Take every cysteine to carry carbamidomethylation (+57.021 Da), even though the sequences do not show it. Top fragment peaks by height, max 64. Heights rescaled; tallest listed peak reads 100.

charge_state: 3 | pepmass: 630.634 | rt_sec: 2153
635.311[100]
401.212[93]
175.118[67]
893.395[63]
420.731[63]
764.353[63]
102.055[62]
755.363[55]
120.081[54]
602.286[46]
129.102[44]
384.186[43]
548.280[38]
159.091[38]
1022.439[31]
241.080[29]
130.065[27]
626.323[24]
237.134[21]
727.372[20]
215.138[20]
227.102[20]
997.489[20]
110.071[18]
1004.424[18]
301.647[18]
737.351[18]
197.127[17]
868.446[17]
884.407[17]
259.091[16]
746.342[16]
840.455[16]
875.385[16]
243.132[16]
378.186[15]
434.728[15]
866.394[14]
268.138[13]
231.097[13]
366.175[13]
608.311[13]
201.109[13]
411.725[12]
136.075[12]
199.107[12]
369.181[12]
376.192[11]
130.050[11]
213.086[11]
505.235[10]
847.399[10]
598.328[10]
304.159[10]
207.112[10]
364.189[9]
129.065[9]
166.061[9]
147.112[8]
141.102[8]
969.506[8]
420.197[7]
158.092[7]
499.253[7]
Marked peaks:
102.055	immonium E
120.081	immonium F
158.092	y_1-NH3
175.118	y_1
199.107	int(PE-CO)
201.109	y_3++
213.086	int(TE-H2O)
215.138	int(EL-CO)
227.102	int(PE)
231.097	int(TE)
241.080	int(EE-H2O)
243.132	int(EL)
259.091	int(EE)
268.138	b_2
304.159	y_2
369.181	b_6-H2O++
378.186	b_6++
384.186	y_3-NH3
401.212	y_3
434.728	b_7++
499.253	b_8++
548.280	y_4
598.328	a_5
608.311	b_5-H2O
626.323	b_5
635.311	y_5
727.372	a_6
737.351	b_6-H2O
746.342	y_6-H2O
755.363	b_6
764.353	y_6
840.455	a_7
868.446	b_7
875.385	y_7-H2O
893.395	y_7
997.489	b_8
1004.424	y_8-H2O
1022.439	y_8
Possible sequences:
1) [-17.0265]-QRKTEELEEESFPER (prob. 0.99)
Theoretical neutral mass: 1888.8803 Da | Intensity explained: 70% | Protein match: Thyroid hormone receptor-associated protein 3 (THRAP3, Q9Y2W1) | Residues: 484-498 | Protein's organism: Homo sapiens | Measured neutral mass: 1888.880 Da | Order not shown by the fragments: Q1-R2, K3-E5

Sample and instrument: The sample was obtained from Homo sapiens. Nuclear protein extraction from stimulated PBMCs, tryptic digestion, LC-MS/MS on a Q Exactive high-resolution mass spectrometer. Recorded for this sample: material: peripheral blood mononuclear cells; treatment: inflammatory stimulation; extract: nuclear proteins; method: Q Exactive LC-MS/MS. Digestion of the proteins employed trypsin. Fragmentation | HCD.